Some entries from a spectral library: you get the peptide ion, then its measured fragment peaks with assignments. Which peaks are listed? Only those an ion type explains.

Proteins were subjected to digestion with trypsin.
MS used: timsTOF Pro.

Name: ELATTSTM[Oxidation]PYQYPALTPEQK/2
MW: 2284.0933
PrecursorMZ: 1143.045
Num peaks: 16
501.2596 100 y4
516.2603 13 b5
585.2849 15 b6-H2O
602.3138 46 y5
715.4105 12 y6
791.3690 31 y13++
833.3665 30 b8-H2O
851.3771 20 b8
883.4742 61 y8
986.4568 26 y17++
986.9578 45 y17++ 13C
1021.9665 21 y18++
1046.5505 62 y9
1134.0349 15 p-H2O++
1174.6022 37 y10
1402.6035 32 b12
Reliability: 0.99